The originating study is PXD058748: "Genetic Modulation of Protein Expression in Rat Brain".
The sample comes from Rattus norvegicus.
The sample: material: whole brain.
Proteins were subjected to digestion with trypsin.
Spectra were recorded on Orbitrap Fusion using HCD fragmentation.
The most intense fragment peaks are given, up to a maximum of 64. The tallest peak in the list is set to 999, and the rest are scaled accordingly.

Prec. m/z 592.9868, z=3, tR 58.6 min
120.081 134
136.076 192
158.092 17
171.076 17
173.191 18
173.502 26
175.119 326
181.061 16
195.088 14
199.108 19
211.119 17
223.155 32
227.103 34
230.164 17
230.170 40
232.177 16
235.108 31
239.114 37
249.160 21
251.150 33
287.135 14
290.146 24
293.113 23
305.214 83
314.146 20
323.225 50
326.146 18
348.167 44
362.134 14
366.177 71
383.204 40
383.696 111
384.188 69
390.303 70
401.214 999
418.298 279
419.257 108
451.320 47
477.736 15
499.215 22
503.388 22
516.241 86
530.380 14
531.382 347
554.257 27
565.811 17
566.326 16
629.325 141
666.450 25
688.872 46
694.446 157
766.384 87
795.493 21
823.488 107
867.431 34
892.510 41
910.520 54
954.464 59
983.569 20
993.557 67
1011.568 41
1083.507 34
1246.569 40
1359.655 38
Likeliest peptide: [+304.2071]-ILYESTHLDPER
Probability correct: 99%
Other candidates: n/a
Modified residues: a TMTpro tag on the N-terminus; Share of listed intensity explained: 85%; Bonds covered: 10 of 11; Measured neutral mass: 1775.939 Da
Fragment assignments:
120.081 134 ?
136.076 192 immonium Y
158.092 17 y1-NH3+
171.076 17 ?
173.191 18 ?
173.502 26 ?
175.119 326 y1+
181.061 16 ?
195.088 14 ?
199.108 19 PE-CO internal
211.119 17 TH-CO internal
223.155 32 HL-CO internal
227.103 34 PE internal
230.164 17 ?
230.170 40 ?
232.177 16 ?
235.108 31 ?
239.114 37 TH internal
249.160 21 ?
251.150 33 HL internal
287.135 14 y2-NH3+
290.146 24 ?
293.113 23 YE internal
305.214 83 cleaved tag
314.146 20 ?
323.225 50 ?
326.146 18 STH internal
348.167 44 ?
362.134 14 ?
366.177 71 HLD internal
383.204 40 y3-H2O+
383.696 111 y6++
384.188 69 y3-NH3+
390.303 70 a1+
401.214 999 y3+
418.298 279 b1+
419.257 108 ?
451.320 47 ?
477.736 15 y8++
499.215 22 y4-NH3+
503.388 22 a2+
516.241 86 y4+
530.380 14 ?
531.382 347 b2+
554.257 27 ?
565.811 17 b7-H2O++
566.326 16 ?
629.325 141 y5+
666.450 25 a3+
688.872 46 b9++
694.446 157 b3+
766.384 87 y6+
795.493 21 a4+
823.488 107 b4+
867.431 34 y7+
892.510 41 b5-H2O+
910.520 54 b5+
954.464 59 y8+
983.569 20 a6+
993.557 67 b6-H2O+
1011.568 41 b6+
1083.507 34 y9+
1246.569 40 y10+
1359.655 38 y11+